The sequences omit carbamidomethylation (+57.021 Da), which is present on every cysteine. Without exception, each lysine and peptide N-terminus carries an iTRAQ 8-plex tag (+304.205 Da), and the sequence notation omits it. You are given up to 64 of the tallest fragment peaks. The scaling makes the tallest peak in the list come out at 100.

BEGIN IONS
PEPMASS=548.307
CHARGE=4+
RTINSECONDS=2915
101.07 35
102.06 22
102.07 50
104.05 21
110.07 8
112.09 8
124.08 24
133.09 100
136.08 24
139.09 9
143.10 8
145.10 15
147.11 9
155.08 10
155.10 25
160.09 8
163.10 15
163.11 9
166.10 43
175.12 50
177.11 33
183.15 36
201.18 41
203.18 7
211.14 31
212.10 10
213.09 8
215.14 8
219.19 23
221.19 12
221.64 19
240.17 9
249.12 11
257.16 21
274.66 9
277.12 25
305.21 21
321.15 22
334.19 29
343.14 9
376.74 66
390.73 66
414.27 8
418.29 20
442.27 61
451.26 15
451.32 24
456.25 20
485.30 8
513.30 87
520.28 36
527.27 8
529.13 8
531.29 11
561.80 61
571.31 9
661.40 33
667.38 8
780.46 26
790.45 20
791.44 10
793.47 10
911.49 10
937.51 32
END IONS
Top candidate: HAPGIMQTLFELPLYR
Probability: 0.99
Modifications: only the fixed ones; Share of listed intensity explained: 59%; Bond coverage: 12 of 15; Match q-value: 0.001; Protein's organism: Microcystis aeruginosa; Observed mass: 2189.199 Da
Identified fragments: 101.07 -> imm Q, 102.06 -> imm E, 104.05 -> imm M, 110.07 -> imm H, 112.09 -> imm R-NH3, 136.08 -> imm Y, 155.08 -> internal-PG, 175.12 -> y1, 183.15 -> internal-LP-CO, 211.14 -> internal-LP, 221.64 -> b1^2, 249.12 -> internal-FE-CO, 257.16 -> b2^2, 274.66 -> y4^2, 277.12 -> internal-FE, 305.21 -> whole tag, 321.15 -> y2-NH3, 334.19 -> b4^2, 390.73 -> b5^2, 414.27 -> a1, 442.27 -> b1, 451.26 -> y3, 456.25 -> b6^2, 485.30 -> a2, 513.30 -> b2, 520.28 -> b7^2, 531.29 -> y4-NH3, 561.80 -> b8-H2O^2, 661.40 -> y5, 667.38 -> b4, 780.46 -> b5, 790.45 -> y6, 911.49 -> b6, 937.51 -> y7

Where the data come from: Sample species: Microcystis aeruginosa. The protease here was trypsin. Acquired on Q Exactive HF with HCD.